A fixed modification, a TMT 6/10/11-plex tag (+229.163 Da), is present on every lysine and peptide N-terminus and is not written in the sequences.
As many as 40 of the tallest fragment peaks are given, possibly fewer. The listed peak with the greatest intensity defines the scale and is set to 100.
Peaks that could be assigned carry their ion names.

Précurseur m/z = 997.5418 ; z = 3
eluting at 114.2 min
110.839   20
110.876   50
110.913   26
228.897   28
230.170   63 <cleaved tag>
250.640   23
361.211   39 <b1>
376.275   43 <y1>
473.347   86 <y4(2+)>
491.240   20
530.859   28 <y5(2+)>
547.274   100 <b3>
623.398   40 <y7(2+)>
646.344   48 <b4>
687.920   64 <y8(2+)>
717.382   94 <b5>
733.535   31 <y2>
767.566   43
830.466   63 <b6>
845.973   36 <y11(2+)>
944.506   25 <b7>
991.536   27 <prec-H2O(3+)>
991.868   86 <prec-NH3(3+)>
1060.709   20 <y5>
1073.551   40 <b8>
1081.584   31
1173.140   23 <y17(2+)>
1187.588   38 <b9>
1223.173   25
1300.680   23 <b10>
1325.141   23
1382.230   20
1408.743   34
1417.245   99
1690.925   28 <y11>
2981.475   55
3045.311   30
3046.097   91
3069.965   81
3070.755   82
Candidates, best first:
#1 MADVALNENISNDENADLVKK (confident)
Modified residues: only the fixed ones
Formula: C119[13C]12H219N30[15N]3O43S
Calculated monoisotopic mass: 2989.5999 Da
Cleavages seen: 15 of 20
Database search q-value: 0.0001
Stretches of unproven order: A2-D3, S11-D13, N15-A16, L18-V19

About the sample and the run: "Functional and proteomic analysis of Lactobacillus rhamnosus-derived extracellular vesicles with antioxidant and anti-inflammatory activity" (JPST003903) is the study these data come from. Species: Lacticaseibacillus rhamnosus. Peptides were generated by digestion with trypsin. Acquired with HCD fragmentation.